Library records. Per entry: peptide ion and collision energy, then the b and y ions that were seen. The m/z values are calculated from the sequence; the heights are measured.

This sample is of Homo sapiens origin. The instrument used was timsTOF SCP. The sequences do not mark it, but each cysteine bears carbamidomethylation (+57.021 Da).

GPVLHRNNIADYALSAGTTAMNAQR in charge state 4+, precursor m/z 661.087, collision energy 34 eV
619.298  100 "y5+"
444.744  99 "b8++"
501.286  66 "b9++"
594.318  62 "b11++"
536.804  59 "b10++"
767.910  59 "b14++"
374.215  57 "y3+"
690.335  56 "y6+"
345.671  53 "y6++"
488.258  51 "y4+"
791.383  46 "y7+"
675.849  44 "b12++"
846.944  32 "b16++"
888.480  31 "b8+"
892.431  30 "y8+"
1020.489  29 "y10+"
367.234  22 "b4+"
711.368  17 "b13++"
811.426  14 "b15++"
949.452  14 "y9+"

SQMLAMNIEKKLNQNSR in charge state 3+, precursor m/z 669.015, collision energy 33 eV
347.138  100 "b3+"
558.810  63 "y9++"
773.412  62 "y13++"
573.786  54 "b10++"
531.260  48 "b5+"
618.295  47 "y5+"
731.379  47 "y6+"
504.252  42 "y4+"
216.098  42 "b2+"
494.288  39 "y8++"
672.373  35 "y11++"
662.300  30 "b6+"
889.427  28 "b8+"
376.194  26 "y3+"
829.954  24 "y14++"
460.222  23 "b4+"
737.893  21 "y12++"
872.448  19 "b15++"
1116.612  18 "y9+"
859.474  16 "y7+"
987.569  16 "y8+"
895.474  13 "y15++"
430.241  9 "y7++"
1146.565  8 "b10+"

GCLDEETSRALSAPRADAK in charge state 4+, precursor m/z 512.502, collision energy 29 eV
578.333  100 "y11++"
672.373  84 "y13++"
218.150  81 "y2+"
404.214  78 "y4+"
858.929  72 "y16++"
408.222  70 "y8++"
801.416  68 "y15++"
500.283  67 "y10++"
728.405  66 "y7+"
736.894  66 "y14++"
815.437  65 "y8+"
621.849  38 "y12++"
331.143  34 "b3+"
657.368  34 "y6+"
464.764  31 "y9++"
575.213  19 "b5+"
560.315  18 "y5+"

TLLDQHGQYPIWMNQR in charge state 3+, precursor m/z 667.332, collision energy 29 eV
472.742  100 "y7++"
893.428  35 "y14++"
734.340  31 "y5+"
528.759  29 "b9++"
836.886  26 "y13++"
443.250  25 "b4+"
949.970  24 "y15++"
944.477  23 "y7+"
548.261  21 "y4+"
847.424  20 "y6+"
726.867  20 "b12++"
1107.540  19 "y8+"
577.285  18 "b10++"
792.387  17 "b13++"
367.674  16 "y5++"
447.227  15 "b8++"
893.448  12 "b8+"
417.220  9 "y3+"
1056.511  7 "b9+"
779.373  3 "y12++"

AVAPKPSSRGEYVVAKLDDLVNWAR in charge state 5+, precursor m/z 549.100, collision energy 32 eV
700.388  100 "y12++"
615.336  96 "y10++"
758.431  95 "y6+"
432.235  69 "y3+"
873.458  62 "y7+"
645.347  58 "y5+"
988.485  28 "y8+"
546.278  27 "y4+"
1002.537  26 "y17++"
1101.569  12 "y9+"

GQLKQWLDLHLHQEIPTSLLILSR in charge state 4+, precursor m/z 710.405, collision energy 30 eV
488.319  100 "y4+"
500.313  94 "y9++"
735.404  92 "b12++"
902.567  68 "y8+"
601.403  66 "y5+"
244.663  65 "y4++"
799.434  54 "b13++"
920.497  54 "b15++"
999.620  54 "y9+"
610.333  50 "b10++"
371.206  46 "b6++"
375.235  35 "y3+"
1019.547  32 "b17++"
801.519  28 "y7+"
555.325  20 "b5+"
714.487  7 "y6+"
863.955  7 "b14++"
969.515  7 "b8+"

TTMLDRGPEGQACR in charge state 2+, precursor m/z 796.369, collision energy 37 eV
874.384  100 "y8+"
334.143  98 "b3+"
1001.472  66 "b9+"
447.227  59 "b4+"
591.267  54 "y5+"
534.245  30 "y4+"

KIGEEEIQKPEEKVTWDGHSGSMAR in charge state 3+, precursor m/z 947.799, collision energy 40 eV
608.282  100 "y6+"
428.250  87 "b4+"
957.960  87 "y17++"
377.197  85 "y3+"
552.238  82 "y10++"
893.912  76 "y16++"
819.441  69 "b14++"
799.420  65 "b7+"
917.389  55 "y9+"
557.293  44 "b5+"
686.336  42 "b6+"
802.362  16 "y8+"

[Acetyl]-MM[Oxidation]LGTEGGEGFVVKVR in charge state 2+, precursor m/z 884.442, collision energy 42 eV
321.094  100 "b2+"
402.282  41 "y3+"
274.187  34 "y2+"
491.199  28 "b4+"
990.573  23 "y9+"
1047.595  21 "y10+"
434.178  20 "b3+"
592.247  18 "b5+"
747.488  16 "y6+"
778.311  15 "b7+"
1176.637  15 "y11+"
721.290  14 "b6+"
501.351  12 "y4+"
600.419  11 "y5+"
1277.685  4 "y12+"
804.509  4 "y7+"
1021.396  4 "b10+"